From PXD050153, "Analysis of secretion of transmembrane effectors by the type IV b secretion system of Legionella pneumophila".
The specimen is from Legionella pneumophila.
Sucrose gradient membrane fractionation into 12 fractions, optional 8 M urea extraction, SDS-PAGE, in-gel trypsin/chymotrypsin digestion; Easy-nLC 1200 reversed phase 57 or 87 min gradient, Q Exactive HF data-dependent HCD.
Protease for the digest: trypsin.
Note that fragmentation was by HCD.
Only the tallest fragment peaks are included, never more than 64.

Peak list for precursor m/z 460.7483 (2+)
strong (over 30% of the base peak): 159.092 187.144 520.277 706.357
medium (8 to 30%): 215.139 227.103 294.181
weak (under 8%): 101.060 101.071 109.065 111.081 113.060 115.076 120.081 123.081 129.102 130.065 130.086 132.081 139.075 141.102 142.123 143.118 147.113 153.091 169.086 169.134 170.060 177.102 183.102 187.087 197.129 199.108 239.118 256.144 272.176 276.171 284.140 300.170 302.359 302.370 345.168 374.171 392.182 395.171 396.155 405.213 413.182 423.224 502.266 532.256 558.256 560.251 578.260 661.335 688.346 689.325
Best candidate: TLWPEFK, probability 99%
Calculated mass: 919.4804 Da
Mass error: +1.8 ppm
Share of listed intensity explained: 84%
Backbone bonds with an ion: 5 of 6
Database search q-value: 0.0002
Assigned peaks:
y1 147.11
y2 294.18
y3 423.22
y4 520.28
y5 706.36
b2 215.14
y1-H2O 129.10
y1-NH3 130.09
y2-H2O 276.17
y3-H2O 405.21
y4-H2O 502.27
y5-H2O 688.35
y5-NH3 689.33
y5-NH3²⁺ 345.17
b2-H2O 197.13
a2 187.14
int(PE-CO) 199.11
int(PE) 227.10
int(WP-CO) 256.14
int(LW-CO) 272.18
int(WP) 284.14
int(LW) 300.17
int(PEF) 374.17
int(WPE-H2O) 395.17
int(WPE) 413.18
int(WPEF) 560.25
imm. F 120.08
imm. W 159.09